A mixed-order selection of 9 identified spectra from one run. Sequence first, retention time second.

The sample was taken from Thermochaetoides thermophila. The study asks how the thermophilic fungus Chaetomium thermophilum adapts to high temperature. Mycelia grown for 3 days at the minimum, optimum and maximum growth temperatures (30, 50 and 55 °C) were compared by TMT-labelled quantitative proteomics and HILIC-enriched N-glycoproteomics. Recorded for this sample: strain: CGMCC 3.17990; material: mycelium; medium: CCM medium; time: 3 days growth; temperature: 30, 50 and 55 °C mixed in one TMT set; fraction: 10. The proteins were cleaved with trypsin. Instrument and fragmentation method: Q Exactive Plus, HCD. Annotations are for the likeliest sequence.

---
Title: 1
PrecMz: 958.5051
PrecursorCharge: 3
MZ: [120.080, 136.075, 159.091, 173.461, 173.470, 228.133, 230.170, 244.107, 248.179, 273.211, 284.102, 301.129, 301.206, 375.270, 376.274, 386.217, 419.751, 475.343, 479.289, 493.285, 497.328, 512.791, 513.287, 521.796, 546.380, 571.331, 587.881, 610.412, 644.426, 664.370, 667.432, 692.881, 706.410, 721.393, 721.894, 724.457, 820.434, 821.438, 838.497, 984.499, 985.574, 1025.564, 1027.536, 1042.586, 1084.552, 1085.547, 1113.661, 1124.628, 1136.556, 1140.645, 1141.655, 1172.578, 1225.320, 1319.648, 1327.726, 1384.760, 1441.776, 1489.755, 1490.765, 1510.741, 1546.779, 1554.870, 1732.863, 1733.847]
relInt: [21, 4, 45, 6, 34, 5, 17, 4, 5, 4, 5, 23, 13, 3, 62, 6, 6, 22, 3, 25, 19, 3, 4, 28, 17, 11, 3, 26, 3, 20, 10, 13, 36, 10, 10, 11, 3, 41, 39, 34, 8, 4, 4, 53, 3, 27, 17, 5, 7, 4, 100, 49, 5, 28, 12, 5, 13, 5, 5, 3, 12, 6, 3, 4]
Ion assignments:
* 376.27 = y1
* 475.34 = y2
* 546.38 = y3
* 706.41 = y4
* 821.44 = y5
* 984.50 = y6
* 1085.55 = y7
* 1172.58 = y8
* 1319.65 = y9
* 1489.76 = y11
* 1546.78 = y12
* 1732.86 = y13
* 301.21 = b1
* 497.33 = b3
* 610.41 = b4
* 667.43 = b5
* 724.46 = b6
* 838.50 = b7
* 985.57 = b8
* 1042.59 = b9
* 1141.66 = b10
* 1327.73 = b11
* 1384.76 = b12
* 1441.78 = b13
* 1554.87 = b14
* 1025.56 = b9-NH3
* 1124.63 = b10-NH3
* 273.21 = a1
* 1113.66 = a10
* 228.13 = LGG internal
* 244.11 = WG internal
* 301.13 = WGG internal
* 120.08 = imm. F
* 136.08 = imm. Y
* 159.09 = imm. W
* 230.17 = intact tag
* 1490.77 = y11 13C
Top candidate: (+229.16)-APVLGGNFGVWGGLFSTYDC(+57.02)AVK(+229.16) (confident)
RT: 35.6 min

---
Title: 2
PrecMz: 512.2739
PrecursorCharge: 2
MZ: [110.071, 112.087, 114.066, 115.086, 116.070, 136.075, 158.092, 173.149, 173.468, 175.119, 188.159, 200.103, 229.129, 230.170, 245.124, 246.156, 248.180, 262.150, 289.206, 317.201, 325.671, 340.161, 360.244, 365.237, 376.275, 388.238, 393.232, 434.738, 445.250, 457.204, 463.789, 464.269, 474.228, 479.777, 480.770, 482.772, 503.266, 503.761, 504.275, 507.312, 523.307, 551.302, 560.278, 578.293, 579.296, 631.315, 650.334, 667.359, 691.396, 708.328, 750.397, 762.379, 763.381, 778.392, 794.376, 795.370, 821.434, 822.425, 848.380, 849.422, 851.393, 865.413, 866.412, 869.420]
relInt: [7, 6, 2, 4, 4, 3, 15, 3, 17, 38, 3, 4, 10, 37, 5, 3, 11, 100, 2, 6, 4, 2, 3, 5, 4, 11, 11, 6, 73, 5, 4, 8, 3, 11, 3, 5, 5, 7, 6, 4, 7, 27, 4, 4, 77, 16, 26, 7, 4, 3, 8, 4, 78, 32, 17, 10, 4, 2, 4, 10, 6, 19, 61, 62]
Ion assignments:
* 175.12 = y1
* 246.16 = y2
* 445.25 = y4
* 560.28 = y5
* 631.32 = y6
* 393.23 = b1
* 464.27 = b2
* 579.30 = b3
* 650.33 = b4
* 778.39 = b5
* 849.42 = b6
* 158.09 = y1-NH3
* 229.13 = y2-NH3
* 365.24 = a1
* 551.30 = a3
* 750.40 = a5
* 821.43 = a6
* 503.27 = precursor-H2O^2+
* 503.76 = precursor-NH3^2+
* 112.09 = imm. R-NH3
* 136.08 = imm. Y
* 230.17 = intact tag
Top candidate: (+229.16)-YADAQAR (confident)
RT: 8.1 min

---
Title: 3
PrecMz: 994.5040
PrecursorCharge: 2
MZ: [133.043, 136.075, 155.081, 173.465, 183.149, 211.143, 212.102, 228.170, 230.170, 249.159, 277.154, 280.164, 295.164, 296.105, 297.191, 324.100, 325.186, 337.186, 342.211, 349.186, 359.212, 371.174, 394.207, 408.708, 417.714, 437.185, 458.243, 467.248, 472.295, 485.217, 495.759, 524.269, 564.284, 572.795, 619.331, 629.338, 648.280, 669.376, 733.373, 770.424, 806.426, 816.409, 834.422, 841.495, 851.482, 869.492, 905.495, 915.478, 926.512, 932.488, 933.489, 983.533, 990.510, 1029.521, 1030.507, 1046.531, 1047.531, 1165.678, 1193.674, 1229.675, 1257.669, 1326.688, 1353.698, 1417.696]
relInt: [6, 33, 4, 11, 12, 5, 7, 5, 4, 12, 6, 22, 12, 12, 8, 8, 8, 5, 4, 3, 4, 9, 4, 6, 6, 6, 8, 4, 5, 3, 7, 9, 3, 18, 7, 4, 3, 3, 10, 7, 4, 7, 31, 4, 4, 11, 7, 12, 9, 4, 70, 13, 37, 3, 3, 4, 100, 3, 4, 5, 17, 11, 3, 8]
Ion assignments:
* 295.16 = y2
* 359.21 = b1
* 472.30 = b2
* 619.33 = b3
* 733.37 = b4
* 834.42 = b5
* 933.49 = b6
* 990.51 = b7
* 1047.53 = b8
* 1257.67 = b10
* 1417.70 = b11
* 277.15 = y2-H2O
* 669.38 = b4-CH4SO
* 770.42 = b5-CH4SO
* 816.41 = b5-H2O
* 869.49 = b6-CH4SO
* 915.48 = b6-H2O
* 926.51 = b7-CH4SO
* 983.53 = b8-CH4SO
* 1029.52 = b8-H2O
* 1030.51 = b8-NH3
* 1193.67 = b10-CH4SO
* 1353.70 = b11-CH4SO
* 806.43 = a5
* 905.50 = a6
* 1229.68 = a10
* 155.08 = GP internal
* 183.15 = PL-CO internal
* 211.14 = PL internal
* 212.10 = GGP internal
* 296.11 = C(+57.02)Y-CO internal
* 324.10 = C(+57.02)Y internal
* 325.19 = GGPL internal
* 371.17 = PLC(+57.02) internal
* 437.19 = LC(+57.02)Y internal
* 133.04 = imm. C(cam)
* 136.08 = imm. Y
* 230.17 = intact tag
Top candidate: (+229.16)-ELM(+15.99)NTVGGPLC(+57.02)YIYI (confident)
RT: 35.7 min

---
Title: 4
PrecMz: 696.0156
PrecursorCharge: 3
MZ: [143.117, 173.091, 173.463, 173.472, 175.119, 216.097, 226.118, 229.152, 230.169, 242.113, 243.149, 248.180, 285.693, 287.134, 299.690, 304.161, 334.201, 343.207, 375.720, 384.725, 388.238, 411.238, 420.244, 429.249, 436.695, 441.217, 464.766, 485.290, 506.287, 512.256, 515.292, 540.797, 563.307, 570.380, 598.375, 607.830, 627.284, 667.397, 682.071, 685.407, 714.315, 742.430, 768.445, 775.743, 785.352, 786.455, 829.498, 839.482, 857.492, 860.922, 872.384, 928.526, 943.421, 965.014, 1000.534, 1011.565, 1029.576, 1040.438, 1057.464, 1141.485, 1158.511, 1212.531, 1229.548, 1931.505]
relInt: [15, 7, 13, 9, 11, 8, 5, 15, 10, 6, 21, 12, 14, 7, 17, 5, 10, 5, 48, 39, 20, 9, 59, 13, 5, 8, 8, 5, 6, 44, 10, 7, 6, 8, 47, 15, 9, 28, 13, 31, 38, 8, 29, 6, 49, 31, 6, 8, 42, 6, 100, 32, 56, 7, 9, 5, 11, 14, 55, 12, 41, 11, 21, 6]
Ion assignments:
* 175.12 = y1
* 304.16 = y2
* 441.22 = y3
* 512.26 = y4
* 627.28 = y5
* 714.32 = y6
* 785.35 = y7
* 872.38 = y8
* 436.70 = y8^2+
* 943.42 = y9
* 1057.46 = y10
* 1158.51 = y11
* 1229.55 = y12
* 388.24 = b2
* 485.29 = b3
* 598.38 = b4
* 685.41 = b5
* 786.46 = b6
* 857.49 = b7
* 928.53 = b8
* 1029.58 = b9
* 287.13 = y2-NH3
* 1040.44 = y10-NH3
* 1141.49 = y11-NH3
* 1212.53 = y12-NH3
* 667.40 = b5-H2O
* 768.45 = b6-H2O
* 839.48 = b7-H2O
* 1011.57 = b9-H2O
* 570.38 = a4
* 829.50 = a7
* 173.09 = TA internal
* 216.10 = TN internal
* 230.17 = intact tag
Top candidate: (+229.16)-ASPISTAATNASASDAHER (confident)
RT: 11.3 min

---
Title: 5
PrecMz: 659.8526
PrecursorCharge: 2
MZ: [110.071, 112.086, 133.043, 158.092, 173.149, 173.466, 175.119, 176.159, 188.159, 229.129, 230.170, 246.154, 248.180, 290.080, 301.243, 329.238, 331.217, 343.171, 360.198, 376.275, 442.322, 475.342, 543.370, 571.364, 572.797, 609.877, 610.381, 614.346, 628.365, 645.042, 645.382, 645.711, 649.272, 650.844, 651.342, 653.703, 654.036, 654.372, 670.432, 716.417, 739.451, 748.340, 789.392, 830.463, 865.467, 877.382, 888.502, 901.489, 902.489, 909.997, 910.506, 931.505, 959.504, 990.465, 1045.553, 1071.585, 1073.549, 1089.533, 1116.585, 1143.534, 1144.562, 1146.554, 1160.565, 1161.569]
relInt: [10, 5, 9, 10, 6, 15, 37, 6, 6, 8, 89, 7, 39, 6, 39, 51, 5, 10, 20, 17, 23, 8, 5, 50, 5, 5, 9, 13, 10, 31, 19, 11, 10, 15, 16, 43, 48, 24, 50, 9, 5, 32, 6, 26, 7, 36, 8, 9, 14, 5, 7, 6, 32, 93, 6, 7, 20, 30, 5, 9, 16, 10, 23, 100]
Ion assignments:
* 175.12 = y1
* 246.15 = y2
* 360.20 = y3
* 649.27 = y5
* 748.34 = y6
* 877.38 = y7
* 990.47 = y8
* 329.24 = b1
* 442.32 = b2
* 571.36 = b3
* 670.43 = b4
* 830.46 = b5
* 959.50 = b6
* 1073.55 = b7
* 158.09 = y1-NH3
* 229.13 = y2-NH3
* 343.17 = y3-NH3
* 301.24 = a1
* 543.37 = a3
* 931.51 = a6
* 1045.55 = a7
* 650.84 = precursor-H2O^2+
* 651.34 = precursor-NH3^2+
* 290.08 = C(+57.02)E internal
* 112.09 = imm. R-NH3
* 133.04 = imm. C(cam)
* 230.17 = intact tag
Top candidate: (+229.16)-VIEVC(+57.02)ENAR (confident)
RT: 15.9 min

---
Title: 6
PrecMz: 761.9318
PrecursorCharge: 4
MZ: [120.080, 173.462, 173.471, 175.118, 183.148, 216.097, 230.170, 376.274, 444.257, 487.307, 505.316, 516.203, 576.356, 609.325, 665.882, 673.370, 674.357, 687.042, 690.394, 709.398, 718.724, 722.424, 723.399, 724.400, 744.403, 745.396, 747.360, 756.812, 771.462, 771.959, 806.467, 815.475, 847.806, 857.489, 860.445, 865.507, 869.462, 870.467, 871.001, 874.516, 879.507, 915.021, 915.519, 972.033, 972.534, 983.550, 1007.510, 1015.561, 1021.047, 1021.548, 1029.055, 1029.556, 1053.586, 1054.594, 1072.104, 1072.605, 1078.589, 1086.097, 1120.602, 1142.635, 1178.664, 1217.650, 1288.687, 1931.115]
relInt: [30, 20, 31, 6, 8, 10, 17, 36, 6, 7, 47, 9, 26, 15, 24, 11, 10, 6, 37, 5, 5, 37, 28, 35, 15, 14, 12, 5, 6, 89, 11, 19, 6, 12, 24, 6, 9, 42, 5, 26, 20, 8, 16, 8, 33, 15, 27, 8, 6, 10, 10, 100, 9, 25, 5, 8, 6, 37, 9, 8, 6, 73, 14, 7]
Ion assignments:
* 376.27 = y1
* 505.32 = y2
* 576.36 = y3
* 690.39 = y4
* 874.52 = y6
* 674.36 = b4
* 745.40 = b5
* 665.88 = b8^2+
* 722.42 = b9^2+
* 771.96 = b10^2+
* 815.48 = b11^2+
* 879.51 = b12^2+
* 915.02 = b13^2+
* 972.53 = b14^2+
* 1029.56 = b15^2+
* 1086.10 = b16^2+
* 1142.64 = b17^2+
* 487.31 = y2-H2O
* 673.37 = y4-NH3
* 744.40 = y5-NH3
* 857.49 = y6-NH3
* 806.47 = b11-H2O^2+
* 1021.05 = b15-NH3^2+
* 216.10 = SQ internal
* 230.17 = intact tag
* 915.52 = b13^2+ 13C
* 1021.55 = b15-NH3^2+ 13C
Top candidate: (+229.16)-SIEDALDK(+229.16)LVSQADNIIANAEK(+229.16) (confident)
RT: 38.4 min

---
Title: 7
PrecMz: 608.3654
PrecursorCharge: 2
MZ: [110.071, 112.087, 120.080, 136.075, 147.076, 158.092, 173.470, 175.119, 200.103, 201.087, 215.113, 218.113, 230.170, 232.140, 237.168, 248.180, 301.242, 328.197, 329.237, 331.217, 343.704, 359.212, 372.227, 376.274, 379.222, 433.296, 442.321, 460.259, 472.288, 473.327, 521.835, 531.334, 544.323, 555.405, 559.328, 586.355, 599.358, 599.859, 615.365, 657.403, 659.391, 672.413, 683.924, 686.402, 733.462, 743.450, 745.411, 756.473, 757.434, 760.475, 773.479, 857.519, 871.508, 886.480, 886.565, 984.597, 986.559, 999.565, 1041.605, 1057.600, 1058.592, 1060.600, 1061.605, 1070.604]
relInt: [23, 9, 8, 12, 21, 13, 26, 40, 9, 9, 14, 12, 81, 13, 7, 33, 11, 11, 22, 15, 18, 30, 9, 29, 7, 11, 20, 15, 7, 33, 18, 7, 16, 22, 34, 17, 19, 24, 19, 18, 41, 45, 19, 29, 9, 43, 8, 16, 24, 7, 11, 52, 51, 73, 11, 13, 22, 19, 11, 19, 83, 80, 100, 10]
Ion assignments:
* 175.12 = y1
* 232.14 = y2
* 544.32 = y5
* 657.40 = y6
* 756.47 = y7
* 857.52 = y8
* 359.21 = b1
* 460.26 = b2
* 559.33 = b3
* 672.41 = b4
* 743.45 = b5
* 871.51 = b6
* 984.60 = b7
* 1041.61 = b8
* 158.09 = y1-NH3
* 215.11 = y2-NH3
* 328.20 = y3-NH3
* 331.22 = a1
* 531.33 = a3
* 599.36 = precursor-H2O^2+
* 112.09 = imm. R-NH3
* 230.17 = intact tag
* 599.86 = precursor-H2O^2+ 13C
Top candidate: (+229.16)-ETVIAQLGR (confident)
RT: 20.0 min

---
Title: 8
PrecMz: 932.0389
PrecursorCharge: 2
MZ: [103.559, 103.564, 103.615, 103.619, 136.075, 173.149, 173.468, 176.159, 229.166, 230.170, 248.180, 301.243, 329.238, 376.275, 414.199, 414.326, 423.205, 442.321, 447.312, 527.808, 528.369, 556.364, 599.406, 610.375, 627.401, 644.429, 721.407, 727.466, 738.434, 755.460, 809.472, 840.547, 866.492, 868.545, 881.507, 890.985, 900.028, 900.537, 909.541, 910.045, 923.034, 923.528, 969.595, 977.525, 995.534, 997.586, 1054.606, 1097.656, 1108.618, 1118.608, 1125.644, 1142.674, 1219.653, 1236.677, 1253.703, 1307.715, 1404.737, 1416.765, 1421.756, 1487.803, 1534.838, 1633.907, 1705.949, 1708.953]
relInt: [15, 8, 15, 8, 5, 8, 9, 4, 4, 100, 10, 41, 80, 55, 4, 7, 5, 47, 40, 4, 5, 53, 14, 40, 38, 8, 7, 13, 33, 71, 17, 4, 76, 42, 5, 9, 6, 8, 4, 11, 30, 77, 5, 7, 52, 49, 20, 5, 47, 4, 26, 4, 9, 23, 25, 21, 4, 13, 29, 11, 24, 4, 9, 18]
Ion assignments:
* 376.28 = y1
* 447.31 = y2
* 610.38 = y3
* 738.43 = y4
* 809.47 = y5
* 866.49 = y6
* 995.53 = y7
* 1108.62 = y8
* 1236.68 = y9
* 1307.72 = y10
* 1421.76 = y11
* 1534.84 = y12
* 329.24 = b1
* 442.32 = b2
* 556.36 = b3
* 627.40 = b4
* 755.46 = b5
* 868.55 = b6
* 997.59 = b7
* 1054.61 = b8
* 1125.64 = b9
* 1253.70 = b10
* 1416.77 = b11
* 1487.80 = b12
* 721.41 = y4-NH3
* 977.53 = y7-H2O
* 1219.65 = y9-NH3
* 1404.74 = y11-NH3
* 301.24 = a1
* 414.33 = a2
* 528.37 = a3
* 599.41 = a4
* 727.47 = a5
* 840.55 = a6
* 969.60 = a7
* 1097.66 = a9
* 923.03 = precursor-H2O^2+
* 923.53 = precursor-NH3^2+
* 136.08 = imm. Y
* 230.17 = intact tag
Top candidate: (+229.16)-VLNAQLEGAQYAK(+229.16) (confident)
RT: 22.1 min

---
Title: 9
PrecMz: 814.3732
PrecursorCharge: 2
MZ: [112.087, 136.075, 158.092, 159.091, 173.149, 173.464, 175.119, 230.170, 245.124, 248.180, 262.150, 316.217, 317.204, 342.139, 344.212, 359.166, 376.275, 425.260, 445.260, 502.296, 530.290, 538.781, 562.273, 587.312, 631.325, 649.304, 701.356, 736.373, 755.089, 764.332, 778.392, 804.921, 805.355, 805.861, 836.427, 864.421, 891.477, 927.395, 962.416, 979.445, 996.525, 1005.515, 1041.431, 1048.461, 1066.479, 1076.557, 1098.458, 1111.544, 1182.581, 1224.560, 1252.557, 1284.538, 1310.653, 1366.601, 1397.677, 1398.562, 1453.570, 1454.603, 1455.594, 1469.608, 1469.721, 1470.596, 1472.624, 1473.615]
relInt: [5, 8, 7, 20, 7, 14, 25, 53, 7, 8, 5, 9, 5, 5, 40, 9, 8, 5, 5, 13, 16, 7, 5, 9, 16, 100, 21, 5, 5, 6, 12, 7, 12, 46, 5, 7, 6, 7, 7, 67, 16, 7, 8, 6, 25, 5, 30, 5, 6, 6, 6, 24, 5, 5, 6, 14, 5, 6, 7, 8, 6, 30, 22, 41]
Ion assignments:
* 175.12 = y1
* 262.15 = y2
* 562.27 = y4
* 649.30 = y5
* 764.33 = y6
* 927.40 = y7
* 1041.43 = y8
* 1098.46 = y9
* 1284.54 = y10
* 344.21 = b1
* 530.29 = b2
* 587.31 = b3
* 701.36 = b4
* 864.42 = b5
* 979.45 = b6
* 1066.48 = b7
* 1252.56 = b8
* 1366.60 = b9
* 158.09 = y1-NH3
* 245.12 = y2-NH3
* 359.17 = y3-NH3
* 962.42 = b6-NH3
* 1048.46 = b7-H2O
* 316.22 = a1
* 502.30 = a2
* 836.43 = a5
* 1224.56 = a8
* 805.86 = precursor-NH3^2+
* 112.09 = imm. R-NH3
* 136.08 = imm. Y
* 159.09 = imm. W
* 230.17 = intact tag
Top candidate: (+229.16)-NWGNYDSWNSR (confident)
RT: 22.5 min